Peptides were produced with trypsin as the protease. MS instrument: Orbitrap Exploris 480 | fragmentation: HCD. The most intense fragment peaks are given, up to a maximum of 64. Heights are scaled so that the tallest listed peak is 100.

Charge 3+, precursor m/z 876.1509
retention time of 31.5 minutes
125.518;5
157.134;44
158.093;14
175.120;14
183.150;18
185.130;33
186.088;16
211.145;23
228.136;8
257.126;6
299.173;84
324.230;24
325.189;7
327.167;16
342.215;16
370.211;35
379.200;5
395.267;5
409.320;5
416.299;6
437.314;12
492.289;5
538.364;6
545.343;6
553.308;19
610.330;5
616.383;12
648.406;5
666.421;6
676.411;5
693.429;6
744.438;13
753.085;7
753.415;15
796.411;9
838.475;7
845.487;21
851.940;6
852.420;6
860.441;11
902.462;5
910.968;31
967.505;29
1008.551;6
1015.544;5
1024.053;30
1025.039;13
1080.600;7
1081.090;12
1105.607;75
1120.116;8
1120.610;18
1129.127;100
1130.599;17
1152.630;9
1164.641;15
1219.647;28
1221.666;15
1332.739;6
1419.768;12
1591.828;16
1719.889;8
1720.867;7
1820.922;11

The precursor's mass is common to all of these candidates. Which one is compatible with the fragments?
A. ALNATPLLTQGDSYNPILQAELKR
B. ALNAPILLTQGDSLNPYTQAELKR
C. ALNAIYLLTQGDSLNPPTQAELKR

B
The b and y ions that match come to 12 for A, 29 for B and 12 for C.

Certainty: 99%
Peak labels: 1129.127 = y20^2 | 299.173 = b3 | 1105.607 = y9 | 157.134 = a2 | 370.211 = b4 | 185.130 = b2 | 910.968 = y16^2 | 1024.053 = y18^2 | 967.505 = y17^2 | 1219.647 = y10 | 324.230 = internal PIL | 211.145 = internal PI | 845.487 = y7 | 553.308 = y9^2 | 1120.610 = y20-NH3^2 | 183.150 = internal PI-CO | 1591.828 = y14 | 342.215 = a4 | 186.088 = internal NA | 1221.666 = y22^2 | 1164.641 = y21^2 | 175.120 = y1 | 158.093 = y1-NH3 | 744.438 = y6 | 1419.768 = y12 | 616.383 = y5 | 437.314 = internal PILL | 860.441 = y15^2 | 1820.922 = y16 | 796.411 = y14^2 | 228.136 = internal LN | 1120.116 = y20-H2O^2 | 1719.889 = y15 | 1080.600 = y19^2 | 325.189 = internal LNP | 666.421 = internal PILLTQ | 545.343 = y4 | 416.299 = y3 | 538.364 = internal PILLT | 851.940 = y15-NH3^2 | 1332.739 = y11 | 693.429 = b7 | 1008.551 = y8 | 902.462 = y16-NH3^2 | 610.330 = y10^2 | 395.267 = internal APIL | 1015.544 = y18-NH3^2 | 676.411 = b7-NH3